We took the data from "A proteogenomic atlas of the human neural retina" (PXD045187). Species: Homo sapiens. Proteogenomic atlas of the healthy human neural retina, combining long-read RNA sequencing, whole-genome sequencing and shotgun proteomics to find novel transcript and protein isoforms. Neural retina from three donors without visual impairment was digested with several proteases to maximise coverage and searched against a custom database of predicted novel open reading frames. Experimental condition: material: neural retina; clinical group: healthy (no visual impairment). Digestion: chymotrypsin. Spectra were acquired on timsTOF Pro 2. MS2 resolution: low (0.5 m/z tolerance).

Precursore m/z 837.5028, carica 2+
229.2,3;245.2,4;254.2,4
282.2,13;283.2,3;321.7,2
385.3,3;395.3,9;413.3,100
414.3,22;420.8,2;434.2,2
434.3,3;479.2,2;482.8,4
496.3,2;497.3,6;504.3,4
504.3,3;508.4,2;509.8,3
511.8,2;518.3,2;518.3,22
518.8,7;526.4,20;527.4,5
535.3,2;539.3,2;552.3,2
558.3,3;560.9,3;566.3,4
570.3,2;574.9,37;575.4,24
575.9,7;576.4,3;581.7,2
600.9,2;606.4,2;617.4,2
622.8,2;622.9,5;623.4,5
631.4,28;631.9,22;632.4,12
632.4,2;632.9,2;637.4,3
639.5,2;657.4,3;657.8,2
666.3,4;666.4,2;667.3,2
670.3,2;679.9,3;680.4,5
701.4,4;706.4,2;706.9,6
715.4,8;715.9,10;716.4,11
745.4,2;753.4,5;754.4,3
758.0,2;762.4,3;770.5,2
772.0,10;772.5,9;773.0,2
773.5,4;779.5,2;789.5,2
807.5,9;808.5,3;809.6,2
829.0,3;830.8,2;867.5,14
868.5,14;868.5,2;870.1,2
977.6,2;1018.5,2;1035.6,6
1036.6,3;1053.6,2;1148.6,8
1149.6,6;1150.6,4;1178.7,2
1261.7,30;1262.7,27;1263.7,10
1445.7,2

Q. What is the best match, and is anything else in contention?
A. RQVIQQNPALLPALL
Est. probability: 99%

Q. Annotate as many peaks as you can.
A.
- 245.2: y2
- 395.3: y4-H2O
- 413.3: y4
- 414.3: y4 13C
- 497.3: b4
- 508.4: y5-H2O
- 518.3: b9++
- 526.4: y5
- 527.4: y5 13C
- 574.9: b10++
- 631.4: b11++
- 639.5: y6
- 753.4: b6
- 754.4: b6 13C
- 772.0: b14++
- 807.5: y8
- 808.5: y8 13C
- 867.5: b7
- 1018.5: b9-NH3
- 1035.6: b9
- 1036.6: b9 13C
- 1148.6: b10
- 1149.6: b10 13C
- 1261.7: b11
- 1262.7: b11 13C

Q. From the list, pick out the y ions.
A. y2, y4, y5, y6 and y8.

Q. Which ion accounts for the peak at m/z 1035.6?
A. m/z 1035.6 is assigned as b9, that is, the first 9 residues (RQVIQQNPA), charge 1+.